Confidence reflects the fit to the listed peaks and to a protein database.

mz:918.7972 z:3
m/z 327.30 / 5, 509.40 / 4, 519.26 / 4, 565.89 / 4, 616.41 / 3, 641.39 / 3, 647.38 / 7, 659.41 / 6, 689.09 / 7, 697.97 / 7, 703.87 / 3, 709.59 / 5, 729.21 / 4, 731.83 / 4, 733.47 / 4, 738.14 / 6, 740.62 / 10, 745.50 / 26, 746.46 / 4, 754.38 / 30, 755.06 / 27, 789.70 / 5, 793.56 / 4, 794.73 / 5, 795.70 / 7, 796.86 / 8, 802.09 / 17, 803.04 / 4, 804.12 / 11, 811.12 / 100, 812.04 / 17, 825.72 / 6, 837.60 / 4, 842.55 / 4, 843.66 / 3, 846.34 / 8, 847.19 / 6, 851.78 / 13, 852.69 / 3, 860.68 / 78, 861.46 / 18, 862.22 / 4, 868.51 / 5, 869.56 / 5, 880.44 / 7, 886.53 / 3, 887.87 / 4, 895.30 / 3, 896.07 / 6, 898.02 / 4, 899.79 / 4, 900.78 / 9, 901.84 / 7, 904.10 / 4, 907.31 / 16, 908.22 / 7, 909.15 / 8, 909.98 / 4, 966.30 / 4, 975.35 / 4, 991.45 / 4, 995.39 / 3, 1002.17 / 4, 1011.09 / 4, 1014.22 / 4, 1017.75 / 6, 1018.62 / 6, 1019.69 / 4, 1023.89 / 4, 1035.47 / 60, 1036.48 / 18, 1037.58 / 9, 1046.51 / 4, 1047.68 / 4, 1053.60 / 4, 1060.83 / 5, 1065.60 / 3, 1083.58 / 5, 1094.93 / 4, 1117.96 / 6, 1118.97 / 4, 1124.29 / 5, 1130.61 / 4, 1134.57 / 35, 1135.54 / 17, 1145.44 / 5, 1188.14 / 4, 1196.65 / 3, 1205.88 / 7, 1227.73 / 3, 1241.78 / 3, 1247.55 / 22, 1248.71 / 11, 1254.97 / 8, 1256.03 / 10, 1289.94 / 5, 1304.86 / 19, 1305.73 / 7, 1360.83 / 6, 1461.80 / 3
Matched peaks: 745.50 = b12-H2O²⁺; 754.38 = b12²⁺; 802.09 = b13-H2O²⁺; 804.12 = y14-H2O²⁺ or b20³⁺; 811.12 = b13²⁺; 851.78 = b14-H2O²⁺ or b14-NH3²⁺; 860.68 = b14²⁺; 869.56 = y15²⁺; 880.44 = b7; 1035.47 = y9; 1036.48 = y9 13C; 1130.61 = b9; 1134.57 = y10; 1135.54 = y10 13C; 1247.55 = y11; 1248.71 = y11 13C; 1304.86 = b22²⁺; 1360.83 = y12; 1461.80 = y13
Candidates, best first: {"C(+71.04)KDDVFTHLYTLIVNPDNSYVVK": "medium, 65%", "anything else": "very low, 35%"}

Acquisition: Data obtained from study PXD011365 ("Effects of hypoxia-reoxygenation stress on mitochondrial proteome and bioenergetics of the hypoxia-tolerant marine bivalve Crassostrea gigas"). The material is from Magallana gigas. The proteins were cleaved with trypsin. How were the ions fragmented? By CID. Fragment tolerance: 0.5 m/z.